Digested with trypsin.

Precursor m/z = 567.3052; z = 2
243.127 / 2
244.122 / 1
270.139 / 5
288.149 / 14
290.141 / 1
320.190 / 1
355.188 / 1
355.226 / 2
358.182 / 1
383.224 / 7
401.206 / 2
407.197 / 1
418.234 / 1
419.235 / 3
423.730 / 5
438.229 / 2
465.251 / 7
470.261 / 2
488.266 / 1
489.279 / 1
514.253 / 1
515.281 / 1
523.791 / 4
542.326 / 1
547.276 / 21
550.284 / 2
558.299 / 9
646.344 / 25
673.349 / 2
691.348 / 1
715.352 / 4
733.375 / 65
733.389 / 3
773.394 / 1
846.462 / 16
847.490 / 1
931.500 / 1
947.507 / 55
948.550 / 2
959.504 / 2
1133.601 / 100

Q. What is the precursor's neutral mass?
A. Computed: 1132.596 Da. Method: (m/z − 1.00728) × 2.

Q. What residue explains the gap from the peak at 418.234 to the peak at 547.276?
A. A difference of 129.042 is observed; it matches glutamate (E), residue mass 129.043.

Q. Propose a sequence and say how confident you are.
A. SVTLSVEKDR (firm)

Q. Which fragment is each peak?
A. 1133.601 [parent]; 947.507 [y8]; 646.344 [y5]; 547.276 [y4]; 846.462 [y7]; 288.149 [b3]; 558.299 [parent-H2O^2]; 383.224 [b4-H2O]; 465.251 [y8-H2O^2]; 270.139 [b3-H2O]; 423.730 [y7^2]; 523.791 [y9^2]; 715.352 [y6-H2O]; 733.389 [y6]; 470.261 [b5-H2O]; 401.206 [y3-NH3]; 959.504 [b9]; 488.266 [b5]; 418.234 [y3]; 358.182 [y6-H2O^2]; 515.281 [y9-NH3^2]; 290.141 [y2]; 931.500 [a9]

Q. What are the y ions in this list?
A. y2, y3, y4, y5, y6, y7, y8 and y9.

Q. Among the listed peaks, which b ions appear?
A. b3, b5 and b9.

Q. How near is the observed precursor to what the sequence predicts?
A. Compared with the calculated m/z (567.3117), the error amounts to -11.4 ppm.

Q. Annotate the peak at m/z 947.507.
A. m/z 947.507 corresponds to y8, i.e. the last 8 residues (TLSVEKDR), charge 1+.